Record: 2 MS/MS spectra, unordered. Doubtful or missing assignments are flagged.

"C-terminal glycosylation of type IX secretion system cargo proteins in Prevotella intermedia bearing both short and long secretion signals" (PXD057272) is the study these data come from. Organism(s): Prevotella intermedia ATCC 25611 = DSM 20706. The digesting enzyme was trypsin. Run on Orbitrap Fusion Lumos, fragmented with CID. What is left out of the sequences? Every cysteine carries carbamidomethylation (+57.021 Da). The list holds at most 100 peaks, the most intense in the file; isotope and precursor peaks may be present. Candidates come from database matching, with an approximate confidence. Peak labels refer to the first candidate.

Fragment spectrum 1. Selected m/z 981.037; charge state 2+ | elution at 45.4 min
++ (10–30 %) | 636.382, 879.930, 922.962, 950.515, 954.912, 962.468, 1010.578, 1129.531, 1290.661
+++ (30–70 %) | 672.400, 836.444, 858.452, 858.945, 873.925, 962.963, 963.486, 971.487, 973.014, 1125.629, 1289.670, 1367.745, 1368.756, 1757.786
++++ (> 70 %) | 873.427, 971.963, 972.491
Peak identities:
mz,ion
672.400,b6
836.444,y7
858.452,b15(2+)
1010.578,b9
1125.629,b10
1289.670,y11
1367.745,b12
1368.756,b12 13C
Likeliest peptide: RTSLITPIQDEIYNAVK - very likely
Calculated mass: 1960.0629 Da; Observed mass: 1960.059 Da

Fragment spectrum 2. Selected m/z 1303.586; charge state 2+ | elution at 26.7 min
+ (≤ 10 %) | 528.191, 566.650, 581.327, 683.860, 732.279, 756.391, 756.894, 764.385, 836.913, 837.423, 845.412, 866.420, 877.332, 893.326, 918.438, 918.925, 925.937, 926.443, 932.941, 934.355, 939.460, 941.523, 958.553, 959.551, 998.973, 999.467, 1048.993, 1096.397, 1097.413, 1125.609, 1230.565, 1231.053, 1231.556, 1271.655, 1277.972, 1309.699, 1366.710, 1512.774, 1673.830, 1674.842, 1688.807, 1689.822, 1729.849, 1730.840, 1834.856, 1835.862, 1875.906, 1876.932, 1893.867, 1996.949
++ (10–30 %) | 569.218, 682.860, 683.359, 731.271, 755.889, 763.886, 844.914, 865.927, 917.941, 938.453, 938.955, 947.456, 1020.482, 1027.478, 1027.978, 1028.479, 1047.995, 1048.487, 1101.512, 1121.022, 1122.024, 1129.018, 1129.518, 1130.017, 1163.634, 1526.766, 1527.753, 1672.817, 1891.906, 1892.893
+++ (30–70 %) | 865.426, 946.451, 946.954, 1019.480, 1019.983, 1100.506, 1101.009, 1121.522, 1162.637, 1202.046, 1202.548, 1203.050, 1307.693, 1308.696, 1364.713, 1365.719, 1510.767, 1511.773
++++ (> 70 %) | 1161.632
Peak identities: none
Likeliest peptide: no peptide assigned
Observed mass: 2605.157 Da